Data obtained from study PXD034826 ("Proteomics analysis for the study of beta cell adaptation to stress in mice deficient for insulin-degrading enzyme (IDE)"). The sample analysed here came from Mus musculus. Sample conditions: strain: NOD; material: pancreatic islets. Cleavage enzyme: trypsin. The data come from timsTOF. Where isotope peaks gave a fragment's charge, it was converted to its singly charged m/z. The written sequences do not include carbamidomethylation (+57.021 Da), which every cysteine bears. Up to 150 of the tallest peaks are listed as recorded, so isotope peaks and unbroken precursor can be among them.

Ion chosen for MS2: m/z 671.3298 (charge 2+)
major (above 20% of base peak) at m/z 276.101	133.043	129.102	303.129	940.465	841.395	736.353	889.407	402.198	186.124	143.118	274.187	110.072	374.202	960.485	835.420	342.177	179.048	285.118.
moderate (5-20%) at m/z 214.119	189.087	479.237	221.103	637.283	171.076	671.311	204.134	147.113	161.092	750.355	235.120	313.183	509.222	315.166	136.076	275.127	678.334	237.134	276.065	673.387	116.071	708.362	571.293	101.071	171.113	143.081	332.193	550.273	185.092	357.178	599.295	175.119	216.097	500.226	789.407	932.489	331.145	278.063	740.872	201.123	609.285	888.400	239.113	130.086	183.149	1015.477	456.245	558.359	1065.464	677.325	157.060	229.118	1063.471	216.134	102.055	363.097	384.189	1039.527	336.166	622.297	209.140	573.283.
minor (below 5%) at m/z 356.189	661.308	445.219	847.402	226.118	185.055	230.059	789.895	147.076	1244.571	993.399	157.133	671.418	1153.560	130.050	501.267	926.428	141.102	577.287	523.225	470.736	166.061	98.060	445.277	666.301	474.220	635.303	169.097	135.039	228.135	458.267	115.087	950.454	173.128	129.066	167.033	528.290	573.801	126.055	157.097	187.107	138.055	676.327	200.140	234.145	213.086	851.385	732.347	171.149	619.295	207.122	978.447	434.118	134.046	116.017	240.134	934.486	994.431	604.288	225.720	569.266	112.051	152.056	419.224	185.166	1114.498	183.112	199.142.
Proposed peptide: STNVVYQAHHVS
Reliability: confident
Elemental formula: C58H88N18O19; Theoretical neutral mass: 1340.6473 Da; Explained intensity: 29%; Bonds covered: 8 of 11; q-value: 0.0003; Neutral mass: 1340.645 Da; Order not fixed by the main ion series: S1-T2, H10-S12
What each peak is: imm(Q) (101.071) | imm(H) (110.072) | imm(Y) (136.076) | a2 (161.092) | b2-H2O (171.076) | y2-H2O (187.107) | b2 (189.087) | b3-H2O (285.118) | b3 (303.129) | internal TNV (315.166) | y3 (342.177) | a4 (374.202) | b4-H2O (384.189) | b4 (402.198) | y8++ (470.736) | internal QAHH (474.220) | y4 (479.237) | internal YQAH (500.226) | b5 (501.267) | y5 (550.273) | y10++ (577.287) | y11-NH3++ (619.295) | y6-NH3 (661.308) | y6 (678.334) | y7 (841.395) | y8 (940.465) | y9 (1039.527)